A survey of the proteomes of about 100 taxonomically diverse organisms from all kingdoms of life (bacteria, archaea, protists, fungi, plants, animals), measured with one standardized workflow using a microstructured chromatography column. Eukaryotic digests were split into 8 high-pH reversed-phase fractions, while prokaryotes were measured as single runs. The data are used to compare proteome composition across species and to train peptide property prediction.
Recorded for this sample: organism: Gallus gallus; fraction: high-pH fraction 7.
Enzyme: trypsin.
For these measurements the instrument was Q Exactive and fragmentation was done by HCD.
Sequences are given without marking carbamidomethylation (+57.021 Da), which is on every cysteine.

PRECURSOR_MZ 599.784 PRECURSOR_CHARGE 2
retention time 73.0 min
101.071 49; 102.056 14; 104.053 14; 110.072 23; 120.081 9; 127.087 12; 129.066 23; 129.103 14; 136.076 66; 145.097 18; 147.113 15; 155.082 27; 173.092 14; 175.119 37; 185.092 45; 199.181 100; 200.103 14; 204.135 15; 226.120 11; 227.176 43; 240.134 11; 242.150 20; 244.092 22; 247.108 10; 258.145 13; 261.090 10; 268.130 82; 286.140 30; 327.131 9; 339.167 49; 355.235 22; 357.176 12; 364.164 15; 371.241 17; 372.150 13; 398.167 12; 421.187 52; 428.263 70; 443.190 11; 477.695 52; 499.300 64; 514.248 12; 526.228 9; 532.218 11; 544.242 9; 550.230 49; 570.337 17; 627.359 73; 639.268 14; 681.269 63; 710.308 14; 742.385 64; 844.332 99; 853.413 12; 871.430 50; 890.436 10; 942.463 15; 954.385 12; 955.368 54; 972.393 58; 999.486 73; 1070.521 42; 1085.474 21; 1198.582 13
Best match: ILQYMEGCGK [very high]
PTMs: only the fixed ones
Elemental formula: C51H83N13O16S2
Theoretical neutral mass: 1197.5522 Da
Intensity explained: 43%
Cleavages seen: 9 of 9
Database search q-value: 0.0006
Protein match: Serum amyloid A like 1 (SAAL1, A0A8V1A1K4)
Protein's organism: Gallus gallus
Order not fixed by the main ion series: none
Labelled peaks: y1 at 147.11, y2 at 204.14, y3 at 364.16, y4 at 421.19, y5 at 550.23, y6 at 681.27, y7 at 844.33, y8 at 972.39, y9 at 1085.47, b2 at 227.18, b3 at 355.24, y1-H2O at 129.10, y5-H2O at 532.22, y8-H2O at 954.39, y8-NH3 at 955.37, y8-H2O++ at 477.70, a2 at 199.18, imm. Q at 101.07, imm. E at 102.06, imm. M at 104.05, imm. Y at 136.08